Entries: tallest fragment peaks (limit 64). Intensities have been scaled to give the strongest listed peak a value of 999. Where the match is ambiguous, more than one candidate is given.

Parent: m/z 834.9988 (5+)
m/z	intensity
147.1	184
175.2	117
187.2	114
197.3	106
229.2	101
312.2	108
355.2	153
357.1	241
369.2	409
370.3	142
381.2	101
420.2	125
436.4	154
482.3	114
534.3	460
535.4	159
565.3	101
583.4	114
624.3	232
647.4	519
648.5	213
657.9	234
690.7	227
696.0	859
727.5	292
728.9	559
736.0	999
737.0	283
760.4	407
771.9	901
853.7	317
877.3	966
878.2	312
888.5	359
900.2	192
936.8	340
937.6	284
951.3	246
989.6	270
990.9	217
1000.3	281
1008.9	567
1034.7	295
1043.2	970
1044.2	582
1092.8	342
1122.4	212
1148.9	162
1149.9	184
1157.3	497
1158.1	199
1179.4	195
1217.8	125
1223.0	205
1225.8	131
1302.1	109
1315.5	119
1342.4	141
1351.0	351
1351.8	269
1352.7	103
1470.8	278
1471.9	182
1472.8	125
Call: NHEEEM(+15.99)KDLRN(+0.98)VSTGDVNVEMNAAPGVDLTQLLNNMR
Estimated confidence: less likely
Alternative assignments: NHEEEM(+15.99)KDLRNVSTGDVNVEMN(+0.98)AAPGVDLTQLLNNMR (less likely); NHEEEM(+15.99)KDLRNVSTGDVNVEMNAAPGVDLTQLLNNMR via the M+1 peak (less likely); NHEEEM(+15.99)KDLRNVSTGDVN(+0.98)VEMNAAPGVDLTQLLNNMR (less likely)
Observed mass: 4169.958 Da
Assignments (top candidate):
- y13++, 736.0
- b18+++, 696.0
- y5, 647.4
- b20++, 1157.3
- y4, 534.3
- y6, 760.4
- y7, 888.5
- b24++, 1351.0
- b19++, 1092.8
- b16++, 936.8
- b22+++, 853.7
- b18-H2O++ or y19-H2O++, 1034.7
- y13, 1470.8
- y8, 989.6
- y5 iso1, 648.5
- b21++, 1223.0
- y21++, 1149.9
- y13 iso1, 1471.9
- y4 iso1, 535.4
- b24-H2O++, 1342.4
- y10, 1217.8
- y3, 420.2
- b23++, 1315.5
- y1, 175.2
- a4, 482.3
- b3, 381.2

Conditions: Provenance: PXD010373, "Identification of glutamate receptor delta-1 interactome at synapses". organism=Mus musculus. Conditions of this sample: strain: Swiss; material: brain synaptic membrane fraction; time: postnatal day 15; extract: immunoprecipitation, on-bead tryptic digest. The digestion used trypsin. Instrument: Orbitrap Fusion Lumos; fragmentation: HCD. MS2 resolution: low (0.5 m/z tolerance).